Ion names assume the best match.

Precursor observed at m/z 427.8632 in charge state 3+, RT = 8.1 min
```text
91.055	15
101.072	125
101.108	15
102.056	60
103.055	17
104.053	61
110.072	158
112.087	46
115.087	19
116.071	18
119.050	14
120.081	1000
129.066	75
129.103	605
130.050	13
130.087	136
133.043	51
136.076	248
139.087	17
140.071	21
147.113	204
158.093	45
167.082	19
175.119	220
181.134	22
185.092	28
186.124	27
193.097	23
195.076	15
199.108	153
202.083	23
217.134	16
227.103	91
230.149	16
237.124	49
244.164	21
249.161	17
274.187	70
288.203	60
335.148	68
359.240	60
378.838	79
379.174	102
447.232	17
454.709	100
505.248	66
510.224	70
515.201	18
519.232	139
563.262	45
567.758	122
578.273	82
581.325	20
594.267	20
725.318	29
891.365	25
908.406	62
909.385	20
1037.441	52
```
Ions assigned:
immonium F: 120.081
y1-18: 129.103
y1: 147.113
internal-PE-28: 199.108
y8^2+: 519.232
y1-17: 130.087
y9^2+: 567.758
y9^3+ iso1: 379.174
y7^2+: 454.709
internal-PE: 227.103
y9^3+: 378.838
y8-18^2+: 510.224
y4: 505.248
y7: 908.406
immonium E: 102.056
y8: 1037.441
immonium C(cam): 133.043
immonium R-17: 112.087
y2-17^2+: 116.071
a2: 217.134
y2-18: 230.149
immonium K: 101.108
Plausible peptides:
1) FPESC(cam)RPC(cam)TK | confident, 99%
Chemical formula: C53H84N16O17S2
Share of listed intensity explained: 64%
Cleavages seen: 5 of 9
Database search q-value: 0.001
Observed mass: 1280.568 Da

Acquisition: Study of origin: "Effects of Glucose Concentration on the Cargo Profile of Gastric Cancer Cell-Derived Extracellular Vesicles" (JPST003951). Source species: Mus musculus. Conditions of this sample: strain: GAN-KP gastric cancer cells; material: extracellular vesicles from conditioned medium. Enzyme: trypsin. Instrument of acquisition: Q Exactive.